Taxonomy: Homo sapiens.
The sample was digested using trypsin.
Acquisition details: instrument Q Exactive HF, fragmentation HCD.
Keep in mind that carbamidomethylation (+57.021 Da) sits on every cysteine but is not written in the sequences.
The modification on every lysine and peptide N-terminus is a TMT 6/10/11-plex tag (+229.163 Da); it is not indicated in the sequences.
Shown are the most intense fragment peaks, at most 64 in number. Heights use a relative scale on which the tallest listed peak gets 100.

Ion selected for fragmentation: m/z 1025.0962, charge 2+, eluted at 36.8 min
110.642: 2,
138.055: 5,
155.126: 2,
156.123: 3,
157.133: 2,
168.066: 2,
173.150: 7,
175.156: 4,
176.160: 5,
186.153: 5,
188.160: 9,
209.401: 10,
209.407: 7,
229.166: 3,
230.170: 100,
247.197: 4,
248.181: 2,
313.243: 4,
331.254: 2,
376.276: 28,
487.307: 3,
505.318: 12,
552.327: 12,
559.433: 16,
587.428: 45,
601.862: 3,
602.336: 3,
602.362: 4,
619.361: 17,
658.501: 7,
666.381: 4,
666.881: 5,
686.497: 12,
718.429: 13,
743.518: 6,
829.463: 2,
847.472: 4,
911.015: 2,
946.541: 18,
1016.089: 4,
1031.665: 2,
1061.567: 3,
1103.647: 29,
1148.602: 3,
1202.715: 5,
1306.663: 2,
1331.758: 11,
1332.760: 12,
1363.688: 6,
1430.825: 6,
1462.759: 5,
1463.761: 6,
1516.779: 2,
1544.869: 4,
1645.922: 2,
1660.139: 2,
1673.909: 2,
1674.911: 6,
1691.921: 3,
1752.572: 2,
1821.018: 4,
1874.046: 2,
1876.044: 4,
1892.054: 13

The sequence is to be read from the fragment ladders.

The precursor sits at m/z 1025.0962 with charge 2+, so the neutral mass is 2048.178 Da.

The y ions, taken from the C-terminus, build up from water plus a proton (19.018):
y1 376.276: +357.258 = K(+229.16)
y2 505.318: +129.042 = E
y3 619.361: +114.043 = N
y4 718.429: +99.068 = V
y5 847.472: +129.043 = E
y6 946.541: +99.069 = V
y7 1061.567: +115.026 = D
y8 1148.602: +87.035 = S
y10 1306.663: +158.061 = possibly A + S, or G + T (order not shown)
y11 1363.688: +57.025 = G
y12 1462.759: +99.071 = V
Spacing between the final y ion and MH+: 586.43 = K(+229.16) with the terminal +229.16

Starting from a proton (1.007), the b series reads from the N-terminus:
b1 587.428: +586.421 = K(+229.16) with the terminal +229.16
b2 686.497: +99.069 = V
b3 743.518: +57.021 = G
b? 1103.647: +360.129 = an unassigned stretch
b? 1202.715: +99.068 = V
b? 1331.758: +129.043 = E
b? 1430.825: +99.067 = V
b? 1544.869: +114.044 = N
b? 1673.909: +129.040 = E
The gap from the last b ion to the whole peptide (MH+, less water) is 357.27, which corresponds to K(+229.16)

Sequence with mass gaps: KVG(158.061 Da)SDVEVNEK.

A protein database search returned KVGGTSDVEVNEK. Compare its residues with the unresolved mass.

The gap of 158.061 is GT, calculated 158.069.
Calculated mass 2048.172 Da; observed 2048.178 Da.

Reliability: very high
Labelled peaks: 230.170 = cleaved tag; 376.276 = y1; 487.307 = y2-H2O; 505.318 = y2; 552.327 = b7++; 559.433 = a1; 587.428 = b1; 601.862 = b8++; 602.336 = y3-NH3; 602.362 = b8++ iso1; 619.361 = y3; 658.501 = a2; 666.381 = b9++; 666.881 = b9++ iso1; 686.497 = b2; 718.429 = y4; 743.518 = b3; 829.463 = y5-H2O; 847.472 = y5; 946.541 = y6; 1016.089 = prec-H2O++; 1061.567 = y7; 1103.647 = b7; 1148.602 = y8; 1202.715 = b8; 1306.663 = y10; 1331.758 = b9; 1332.760 = b9 iso1; 1363.688 = y11; 1430.825 = b10; 1462.759 = y12; 1463.761 = y12 iso1; 1544.869 = b11; 1645.922 = a12; 1673.909 = b12